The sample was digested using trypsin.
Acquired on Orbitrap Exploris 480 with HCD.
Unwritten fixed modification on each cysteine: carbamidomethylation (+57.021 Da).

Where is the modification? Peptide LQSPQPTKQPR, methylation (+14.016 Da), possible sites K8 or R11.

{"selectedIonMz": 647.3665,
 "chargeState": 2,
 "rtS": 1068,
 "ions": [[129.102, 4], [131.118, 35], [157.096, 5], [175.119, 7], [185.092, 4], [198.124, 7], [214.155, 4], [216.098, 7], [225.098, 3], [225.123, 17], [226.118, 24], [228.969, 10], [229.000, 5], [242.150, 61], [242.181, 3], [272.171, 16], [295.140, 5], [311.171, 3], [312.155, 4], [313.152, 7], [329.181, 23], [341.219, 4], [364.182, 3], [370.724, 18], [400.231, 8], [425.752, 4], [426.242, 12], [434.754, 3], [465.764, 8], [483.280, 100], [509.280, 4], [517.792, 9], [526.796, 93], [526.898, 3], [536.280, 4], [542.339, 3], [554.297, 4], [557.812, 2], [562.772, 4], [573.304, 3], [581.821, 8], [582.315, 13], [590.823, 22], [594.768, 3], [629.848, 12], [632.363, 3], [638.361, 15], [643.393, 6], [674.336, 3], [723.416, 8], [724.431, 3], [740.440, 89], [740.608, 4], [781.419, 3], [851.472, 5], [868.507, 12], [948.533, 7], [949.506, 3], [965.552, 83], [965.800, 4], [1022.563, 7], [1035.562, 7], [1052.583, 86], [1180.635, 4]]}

The modification lies on K8, hence LQSPQPTK(me)QPR. Modification at K8 explains y1 at 175.119, y2 at 272.171 and y3 at 400.231; modification at R11 does not.

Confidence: probable
What each peak is: internal SP-CO = 157.096, y1 = 175.119, internal SP = 185.092, internal PQ-CO = 198.124, a2 = 214.155, internal QS = 216.098, b2-NH3 = 225.123, internal PQ = 226.118, b2 = 242.150, y2 = 272.171, internal QSP-H2O = 295.140, b3-H2O = 311.171, b3-NH3 = 312.155, internal QSP = 313.152, b3 = 329.181, internal PTK(me) = 341.219, y6 2+ = 370.724, y3 = 400.231, y7-H2O 2+ = 425.752, y7 2+ = 434.754, y8 2+ = 483.280, y9-H2O 2+ = 517.792, y9 2+ = 526.796, b5-H2O = 536.280, y4 = 542.339, b5 = 554.297, y10-H2O 2+ = 581.821, y10-NH3 2+ = 582.315, y10 2+ = 590.823, parent-H2O 2+ = 638.361, y5 = 643.393, y6-NH3 = 723.416, y6 = 740.440, y7-NH3 = 851.472, y7 = 868.507, y8-NH3 = 948.533, y8 = 965.552, b9 = 1022.563, y9-NH3 = 1035.562, y9 = 1052.583, y10 = 1180.635